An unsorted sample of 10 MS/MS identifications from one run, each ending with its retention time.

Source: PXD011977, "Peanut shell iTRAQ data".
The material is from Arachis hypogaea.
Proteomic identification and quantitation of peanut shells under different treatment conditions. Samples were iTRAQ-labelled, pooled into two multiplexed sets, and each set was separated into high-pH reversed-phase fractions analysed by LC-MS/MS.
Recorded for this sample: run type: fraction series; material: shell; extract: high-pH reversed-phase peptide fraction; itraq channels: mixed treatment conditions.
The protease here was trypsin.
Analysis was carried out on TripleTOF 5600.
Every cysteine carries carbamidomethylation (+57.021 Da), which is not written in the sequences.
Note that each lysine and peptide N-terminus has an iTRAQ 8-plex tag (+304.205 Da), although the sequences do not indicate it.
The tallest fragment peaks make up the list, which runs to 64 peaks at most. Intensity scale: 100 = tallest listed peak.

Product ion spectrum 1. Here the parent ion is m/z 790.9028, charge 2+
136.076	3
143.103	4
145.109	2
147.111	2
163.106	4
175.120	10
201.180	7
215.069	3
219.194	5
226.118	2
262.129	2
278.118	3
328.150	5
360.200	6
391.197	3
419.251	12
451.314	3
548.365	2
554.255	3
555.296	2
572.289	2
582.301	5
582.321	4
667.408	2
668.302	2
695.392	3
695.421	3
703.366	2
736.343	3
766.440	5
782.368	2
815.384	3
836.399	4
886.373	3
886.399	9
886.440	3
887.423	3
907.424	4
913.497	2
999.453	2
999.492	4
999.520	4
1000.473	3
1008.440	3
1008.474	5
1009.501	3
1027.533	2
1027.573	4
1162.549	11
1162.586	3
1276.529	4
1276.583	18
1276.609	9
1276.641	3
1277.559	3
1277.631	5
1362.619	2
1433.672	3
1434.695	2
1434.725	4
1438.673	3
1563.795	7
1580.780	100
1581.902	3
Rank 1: NYIAFNYSER
P(correct): 99%
Fragment annotation:
419.251  b1
1162.549  y9
175.120  y1
886.399  y7
1277.631  b8
766.440  b4
999.492  y8
582.321  b2
695.392  b3
554.255  y4
136.076  immonium Y
391.197  y3
815.384  y6
668.302  y5
913.497  b5
1027.533  b6
667.408  a3
RT (min): 19.2

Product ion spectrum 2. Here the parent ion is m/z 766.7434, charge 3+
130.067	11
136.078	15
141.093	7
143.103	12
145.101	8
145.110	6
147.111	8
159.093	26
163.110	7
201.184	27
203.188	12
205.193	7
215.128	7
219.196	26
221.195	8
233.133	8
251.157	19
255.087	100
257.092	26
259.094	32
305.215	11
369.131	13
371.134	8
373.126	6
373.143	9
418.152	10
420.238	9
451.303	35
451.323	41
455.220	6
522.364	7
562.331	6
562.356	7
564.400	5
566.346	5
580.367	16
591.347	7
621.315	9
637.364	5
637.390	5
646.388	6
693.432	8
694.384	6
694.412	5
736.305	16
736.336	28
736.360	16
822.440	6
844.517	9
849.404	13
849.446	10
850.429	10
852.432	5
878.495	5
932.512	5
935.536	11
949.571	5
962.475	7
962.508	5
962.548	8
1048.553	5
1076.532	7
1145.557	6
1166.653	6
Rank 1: DSNDILNSWAANLEK
P(correct): 99%
Fragment annotation:
451.323  y1
736.336  b4
159.093  immonium W
580.367  y2
420.238  b1
621.315  b3
693.432  y3
1076.532  b7
562.356  y2-H2O
1145.557  b8-H2O
962.508  b6
949.571  y6
1048.553  a7
RT (min): 40.2

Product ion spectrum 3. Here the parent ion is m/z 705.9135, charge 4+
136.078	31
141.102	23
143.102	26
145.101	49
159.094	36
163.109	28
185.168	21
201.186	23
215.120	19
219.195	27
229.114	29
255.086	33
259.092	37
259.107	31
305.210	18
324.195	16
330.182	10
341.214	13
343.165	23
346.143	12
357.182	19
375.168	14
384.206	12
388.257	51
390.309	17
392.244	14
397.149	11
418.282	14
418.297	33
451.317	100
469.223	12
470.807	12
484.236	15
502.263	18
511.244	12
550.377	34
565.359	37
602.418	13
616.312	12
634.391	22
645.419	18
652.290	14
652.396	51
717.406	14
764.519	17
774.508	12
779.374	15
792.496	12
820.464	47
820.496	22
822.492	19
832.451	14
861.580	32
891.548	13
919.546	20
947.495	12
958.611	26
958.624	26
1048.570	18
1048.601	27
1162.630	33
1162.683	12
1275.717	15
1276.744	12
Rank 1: LFSPAVENILVLDFPPTIVK
P(correct): 99%
Fragment annotation:
451.317  y1
652.396  b3
565.359  b2
550.377  y2
418.297  b1
1162.630  b8
861.580  y5
1048.601  b7
958.624  y6
634.391  b3-H2O
820.496  b5
919.546  b6
305.210  cleaved tag
390.309  a1
764.519  y4
1275.717  b9
470.807  y6-H2O^2
792.496  a5
RT (min): 58.8

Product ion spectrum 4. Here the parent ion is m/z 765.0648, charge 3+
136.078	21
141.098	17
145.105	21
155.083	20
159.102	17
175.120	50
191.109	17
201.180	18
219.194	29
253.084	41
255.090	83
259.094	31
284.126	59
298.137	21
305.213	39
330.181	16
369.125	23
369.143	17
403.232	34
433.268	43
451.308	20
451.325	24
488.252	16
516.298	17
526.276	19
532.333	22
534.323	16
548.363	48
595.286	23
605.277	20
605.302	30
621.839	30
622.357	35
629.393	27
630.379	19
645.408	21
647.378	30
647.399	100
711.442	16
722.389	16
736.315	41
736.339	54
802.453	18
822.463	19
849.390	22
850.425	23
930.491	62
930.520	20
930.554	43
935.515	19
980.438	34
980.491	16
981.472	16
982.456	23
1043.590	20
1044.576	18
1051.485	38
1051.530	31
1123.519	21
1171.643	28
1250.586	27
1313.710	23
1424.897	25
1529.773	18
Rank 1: QTLPGEIQAAMIMSDVER
P(correct): 99%
Fragment annotation:
647.399  b3
284.126  internal PGE
736.339  y6
175.120  y1
433.268  b1
305.213  cleaved tag
1051.485  y9
403.232  y3
980.438  y8
1171.643  b8
629.393  b3-H2O
1250.586  y11
930.520  b6
1043.590  b7
630.379  b3-NH3
516.298  b2-H2O
534.323  b2
RT (min): 47.9

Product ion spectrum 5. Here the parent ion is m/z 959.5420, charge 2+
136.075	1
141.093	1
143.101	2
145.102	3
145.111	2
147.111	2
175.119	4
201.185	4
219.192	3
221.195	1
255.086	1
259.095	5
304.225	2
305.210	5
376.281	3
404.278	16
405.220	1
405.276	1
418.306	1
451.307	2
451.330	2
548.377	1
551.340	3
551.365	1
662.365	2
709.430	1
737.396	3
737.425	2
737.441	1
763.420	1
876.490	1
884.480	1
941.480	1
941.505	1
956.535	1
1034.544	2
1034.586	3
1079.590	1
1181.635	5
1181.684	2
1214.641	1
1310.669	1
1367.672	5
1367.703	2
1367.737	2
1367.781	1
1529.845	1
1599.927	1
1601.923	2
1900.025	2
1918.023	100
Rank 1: VFGEFGTITSAVVMR
P(correct): 99%
Fragment annotation:
404.278  b1
1181.635  y11
305.210  cleaved tag
175.119  y1
1034.586  y10
551.340  b2
376.281  a1
1367.703  y13
662.365  y6
737.425  b4
884.480  b5
941.505  b6
876.490  y8
763.420  y7
1310.669  y12
RT (min): 54.5

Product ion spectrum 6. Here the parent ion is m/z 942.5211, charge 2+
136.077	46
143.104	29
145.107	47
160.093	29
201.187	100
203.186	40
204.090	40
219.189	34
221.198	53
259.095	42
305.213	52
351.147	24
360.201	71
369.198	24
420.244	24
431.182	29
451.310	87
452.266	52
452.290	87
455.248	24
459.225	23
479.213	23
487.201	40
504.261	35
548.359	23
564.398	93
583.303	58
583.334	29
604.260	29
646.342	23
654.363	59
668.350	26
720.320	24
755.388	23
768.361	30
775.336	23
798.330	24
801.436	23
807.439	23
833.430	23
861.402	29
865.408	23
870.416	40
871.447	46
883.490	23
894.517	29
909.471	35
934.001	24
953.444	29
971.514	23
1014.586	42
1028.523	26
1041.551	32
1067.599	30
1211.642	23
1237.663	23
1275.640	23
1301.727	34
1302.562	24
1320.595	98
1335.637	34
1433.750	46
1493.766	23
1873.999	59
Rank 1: FMATDTFSDLK
P(correct): 95%
Fragment annotation:
1320.595  b9
564.398  y2
451.310  y1
452.290  b1
654.363  b3
1014.586  y6
870.416  b5
953.444  b6-H2O
934.001  parent-NH3^2
1302.562  b9-H2O
755.388  b4
RT (min): 33.2

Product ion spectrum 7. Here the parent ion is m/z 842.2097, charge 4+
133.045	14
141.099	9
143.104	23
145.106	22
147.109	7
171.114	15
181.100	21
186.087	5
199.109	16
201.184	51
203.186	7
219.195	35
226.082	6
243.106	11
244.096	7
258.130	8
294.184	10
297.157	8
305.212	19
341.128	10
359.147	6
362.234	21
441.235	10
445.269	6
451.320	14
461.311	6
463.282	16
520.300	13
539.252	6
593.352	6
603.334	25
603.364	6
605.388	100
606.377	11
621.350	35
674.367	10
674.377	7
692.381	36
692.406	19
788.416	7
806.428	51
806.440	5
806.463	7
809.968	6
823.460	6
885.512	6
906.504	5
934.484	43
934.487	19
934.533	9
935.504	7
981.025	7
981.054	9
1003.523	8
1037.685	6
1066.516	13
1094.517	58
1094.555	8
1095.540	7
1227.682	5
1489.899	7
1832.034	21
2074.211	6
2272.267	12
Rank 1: GTGTANQCPTIEGGVESFAFKPGK
P(correct): 99%
Fragment annotation:
605.388  y3
1094.517  b8
806.428  b6
692.381  b5
621.350  b4
603.334  b4-H2O
1832.034  y12
362.234  b1
305.212  cleaved tag
934.487  b7
463.282  b2
199.109  internal PT
171.114  internal PT-CO
451.320  y1
1066.516  a8
520.300  b3
2272.267  y16
243.106  internal NQ
441.235  internal PTIE
981.054  y13^2
1489.899  y8
674.377  b5-H2O
788.416  b6-H2O
1037.685  y4
2074.211  y14
809.968  y9^2
593.352  a4
445.269  b2-H2O
186.087  internal AN
RT (min): 25.4

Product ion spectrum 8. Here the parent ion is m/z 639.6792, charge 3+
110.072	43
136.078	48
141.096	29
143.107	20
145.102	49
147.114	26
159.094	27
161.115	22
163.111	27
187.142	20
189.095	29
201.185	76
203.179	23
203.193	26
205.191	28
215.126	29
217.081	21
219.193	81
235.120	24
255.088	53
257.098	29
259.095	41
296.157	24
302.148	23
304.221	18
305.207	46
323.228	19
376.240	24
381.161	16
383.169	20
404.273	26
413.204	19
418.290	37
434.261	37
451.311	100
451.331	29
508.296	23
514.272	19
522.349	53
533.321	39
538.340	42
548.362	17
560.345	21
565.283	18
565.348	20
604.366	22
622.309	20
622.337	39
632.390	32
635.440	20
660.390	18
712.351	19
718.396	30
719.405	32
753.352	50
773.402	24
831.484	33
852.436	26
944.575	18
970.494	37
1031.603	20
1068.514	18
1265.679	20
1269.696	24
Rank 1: MEGMVTDLTLAK
P(correct): 99%
Fragment annotation:
451.311  y1
522.349  y2
753.352  b4
305.207  cleaved tag
533.321  y7^2
852.436  b5
622.309  b3
635.440  y3
1068.514  b7
565.283  b2
RT (min): 37.8

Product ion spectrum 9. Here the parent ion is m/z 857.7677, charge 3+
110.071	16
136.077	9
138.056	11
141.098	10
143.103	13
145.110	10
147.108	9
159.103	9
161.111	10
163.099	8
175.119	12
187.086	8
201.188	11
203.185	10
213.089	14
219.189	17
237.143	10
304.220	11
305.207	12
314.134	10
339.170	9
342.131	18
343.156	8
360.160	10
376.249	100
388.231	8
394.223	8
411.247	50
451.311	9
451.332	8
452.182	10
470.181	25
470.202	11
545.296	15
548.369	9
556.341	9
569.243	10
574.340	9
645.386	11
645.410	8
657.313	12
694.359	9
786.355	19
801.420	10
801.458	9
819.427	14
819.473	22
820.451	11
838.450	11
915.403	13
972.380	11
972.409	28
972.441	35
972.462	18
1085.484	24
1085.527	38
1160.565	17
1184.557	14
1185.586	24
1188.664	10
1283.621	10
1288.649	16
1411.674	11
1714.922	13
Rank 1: APTASSPDEQVVIGEEMDHVR
P(correct): 99%
Fragment annotation:
376.249  b1
411.247  y3
972.409  y8
1085.484  y9
786.355  y6
342.131  internal PDE
1160.565  b9
1288.649  b10
110.071  immonium H
1184.557  y10
915.403  y7
175.119  y1
657.313  y5
645.386  b4
1411.674  y12
1283.621  y11
556.341  b3-H2O
574.340  b3
394.223  y3-NH3
RT (min): 20.1

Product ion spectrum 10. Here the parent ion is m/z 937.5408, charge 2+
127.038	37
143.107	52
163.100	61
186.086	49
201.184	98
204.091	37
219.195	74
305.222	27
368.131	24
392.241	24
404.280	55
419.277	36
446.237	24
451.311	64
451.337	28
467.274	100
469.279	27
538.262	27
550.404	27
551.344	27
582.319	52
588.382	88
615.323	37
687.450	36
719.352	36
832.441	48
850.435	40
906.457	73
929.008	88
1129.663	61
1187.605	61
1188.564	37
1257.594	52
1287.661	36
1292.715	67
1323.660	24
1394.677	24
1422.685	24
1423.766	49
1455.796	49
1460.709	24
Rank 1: NYYSNLQVHK
P(correct): 99%
Fragment annotation:
929.008  parent-NH3^2
588.382  y2
1292.715  y8
451.311  y1
1187.605  b7
1129.663  y7
582.319  b2
1455.796  y9
687.450  y3
RT (min): 11.7